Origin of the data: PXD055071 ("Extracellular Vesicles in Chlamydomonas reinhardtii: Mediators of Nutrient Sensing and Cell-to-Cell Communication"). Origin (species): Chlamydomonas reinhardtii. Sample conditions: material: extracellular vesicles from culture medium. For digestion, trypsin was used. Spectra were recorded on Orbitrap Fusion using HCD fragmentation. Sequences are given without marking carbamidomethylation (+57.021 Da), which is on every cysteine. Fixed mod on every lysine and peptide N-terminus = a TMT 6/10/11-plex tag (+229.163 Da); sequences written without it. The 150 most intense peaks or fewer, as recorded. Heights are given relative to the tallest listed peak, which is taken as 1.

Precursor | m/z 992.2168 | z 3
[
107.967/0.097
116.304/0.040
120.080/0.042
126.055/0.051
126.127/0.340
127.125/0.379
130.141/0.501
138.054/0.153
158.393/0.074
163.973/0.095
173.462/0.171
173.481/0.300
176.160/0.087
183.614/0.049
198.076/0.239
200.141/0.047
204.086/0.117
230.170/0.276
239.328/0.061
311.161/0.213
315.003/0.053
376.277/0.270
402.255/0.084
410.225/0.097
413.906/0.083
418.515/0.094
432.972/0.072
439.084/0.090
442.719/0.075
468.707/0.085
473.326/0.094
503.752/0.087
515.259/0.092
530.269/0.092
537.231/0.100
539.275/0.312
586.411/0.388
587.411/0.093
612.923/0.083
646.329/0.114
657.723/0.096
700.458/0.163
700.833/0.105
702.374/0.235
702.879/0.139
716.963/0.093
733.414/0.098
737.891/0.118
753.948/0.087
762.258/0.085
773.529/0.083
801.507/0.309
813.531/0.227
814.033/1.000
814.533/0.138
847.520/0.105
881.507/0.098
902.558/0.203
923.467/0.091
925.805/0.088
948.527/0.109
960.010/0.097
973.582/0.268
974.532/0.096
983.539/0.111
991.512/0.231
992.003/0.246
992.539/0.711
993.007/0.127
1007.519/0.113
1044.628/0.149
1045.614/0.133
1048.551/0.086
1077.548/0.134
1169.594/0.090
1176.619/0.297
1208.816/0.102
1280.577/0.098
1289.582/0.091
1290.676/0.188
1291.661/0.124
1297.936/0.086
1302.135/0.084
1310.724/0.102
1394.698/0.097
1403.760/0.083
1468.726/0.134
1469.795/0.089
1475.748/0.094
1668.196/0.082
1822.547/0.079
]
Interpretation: ATPYAGTDAVNIAAANSLAATTNPLK (almost certain, 99%)
PTMs: only the fixed ones
Calculated monoisotopic mass: 2973.6177 Da
Precursor mass error: +3.7 ppm
Intensity explained: 30%
Backbone bonds with an ion: 13 of 25
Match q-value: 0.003
Observed mass: 2973.629 Da
Residues the ladder does not order: A1-T2, P3-A5, G6-A9, A13-L18, P24-L25
Labelled peaks:
376.277 y(1)
586.411 y(3)
700.458 y(4)
801.507 y(5)
902.558 y(6)
973.582 y(7)
1044.628 y(8)
402.255 b(2)
733.414 b(5)
1077.548 b(9)
1176.619 b(10)
1290.676 b(11)
1403.760 b(12)
230.170 intact tag
126.127 reporter
127.125 reporter
130.141 reporter
587.411 y(3) isotope